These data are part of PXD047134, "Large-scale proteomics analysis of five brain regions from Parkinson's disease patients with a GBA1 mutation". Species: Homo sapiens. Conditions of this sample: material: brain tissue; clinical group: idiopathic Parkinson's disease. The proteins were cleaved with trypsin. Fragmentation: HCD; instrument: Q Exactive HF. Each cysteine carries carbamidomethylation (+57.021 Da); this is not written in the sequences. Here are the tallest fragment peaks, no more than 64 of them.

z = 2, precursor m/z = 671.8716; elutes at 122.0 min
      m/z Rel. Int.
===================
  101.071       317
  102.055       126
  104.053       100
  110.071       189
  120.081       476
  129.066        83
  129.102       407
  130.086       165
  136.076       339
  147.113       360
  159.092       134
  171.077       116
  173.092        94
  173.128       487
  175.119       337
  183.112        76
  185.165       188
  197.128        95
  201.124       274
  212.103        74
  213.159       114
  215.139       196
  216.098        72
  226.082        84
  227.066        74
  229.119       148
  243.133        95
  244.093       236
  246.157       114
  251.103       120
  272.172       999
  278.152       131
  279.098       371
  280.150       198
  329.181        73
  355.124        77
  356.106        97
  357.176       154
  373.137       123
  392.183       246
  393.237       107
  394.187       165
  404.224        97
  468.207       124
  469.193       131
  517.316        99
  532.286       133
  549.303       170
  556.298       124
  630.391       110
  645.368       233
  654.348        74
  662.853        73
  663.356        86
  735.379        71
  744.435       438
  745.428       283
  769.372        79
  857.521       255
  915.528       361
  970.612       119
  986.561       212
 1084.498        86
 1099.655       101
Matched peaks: y7 at 744.435, y1 at 175.119, a1 at 101.071, y8 at 857.521, b2 at 244.093, y6 at 645.368, y5 at 532.286, b4-NH3 at 469.193, imm. E at 102.055, b4-H2O at 468.207, b3 at 373.137, y9 at 970.612, y10 at 1099.655, b3-NH3 at 356.106, parent-NH3++ at 663.356, b2-H2O at 226.082, b3-H2O at 355.124, b2-NH3 at 227.066, a2 at 216.098
First choice: QDELIVLNVSGR, 99%
Elemental formula: C57H99N17O20
Monoisotopic mass: 1341.7252 Da
Precursor mass error: +2.5 ppm
Matched intensity: 27%
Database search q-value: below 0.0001
Protein match: A-type voltage-gated potassium channel KCND3 (KCND3, Q9UK17)
Protein's organism: Homo sapiens
Observed mass: 1341.729 Da
Stretches of unproven order: Q1-D2, N8-G11